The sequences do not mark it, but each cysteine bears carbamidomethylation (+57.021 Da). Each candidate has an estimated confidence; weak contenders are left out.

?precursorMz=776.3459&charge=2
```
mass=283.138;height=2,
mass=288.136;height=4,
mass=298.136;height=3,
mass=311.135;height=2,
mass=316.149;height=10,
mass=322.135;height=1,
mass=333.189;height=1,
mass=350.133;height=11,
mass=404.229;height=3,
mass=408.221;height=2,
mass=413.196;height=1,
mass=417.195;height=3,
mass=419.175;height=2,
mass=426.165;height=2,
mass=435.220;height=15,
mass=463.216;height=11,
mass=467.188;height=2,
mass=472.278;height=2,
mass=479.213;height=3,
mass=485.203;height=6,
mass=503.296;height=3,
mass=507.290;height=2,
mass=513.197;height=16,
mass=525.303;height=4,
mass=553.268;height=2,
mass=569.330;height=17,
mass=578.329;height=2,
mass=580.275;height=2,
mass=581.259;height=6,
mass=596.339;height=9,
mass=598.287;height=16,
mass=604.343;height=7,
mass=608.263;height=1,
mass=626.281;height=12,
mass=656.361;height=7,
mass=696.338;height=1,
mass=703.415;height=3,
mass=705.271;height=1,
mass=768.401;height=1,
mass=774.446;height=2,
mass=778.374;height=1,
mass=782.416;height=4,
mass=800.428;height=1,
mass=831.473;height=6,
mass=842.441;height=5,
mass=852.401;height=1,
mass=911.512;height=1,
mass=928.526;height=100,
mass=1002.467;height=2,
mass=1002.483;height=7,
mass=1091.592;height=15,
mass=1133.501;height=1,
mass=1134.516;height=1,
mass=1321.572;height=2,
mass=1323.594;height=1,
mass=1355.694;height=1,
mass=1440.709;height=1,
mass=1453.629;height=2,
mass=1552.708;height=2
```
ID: VMGMMCWSPPLDK (probable, 90%)
Modifications: only the fixed ones; Error: +1.2 ppm; Share of listed intensity explained: 12%; Cleavages seen: 8 of 12; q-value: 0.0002; Protein: Glutaminase kidney isoform, mitochondrial (GLS, O94925); Protein's organism: Homo sapiens; Termini: one end was not made by the enzyme; Order not fixed by the main ion series: V1-M2, P10-K13
Peak annotations: b3 (288.136); b4 (419.175); y4 (472.278); y5 (569.330); y6 (656.361); y7 (842.441); y8 (1002.467); y9 (1133.501); y11 (1321.572)

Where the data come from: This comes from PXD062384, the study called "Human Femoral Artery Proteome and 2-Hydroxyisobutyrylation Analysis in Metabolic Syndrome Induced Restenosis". In terms of species, the sample is from Homo sapiens. Proteolysis was carried out with trypsin. Mass spectrometer used: timsTOF Pro. Where isotope peaks gave a fragment's charge, it was converted to its singly charged m/z.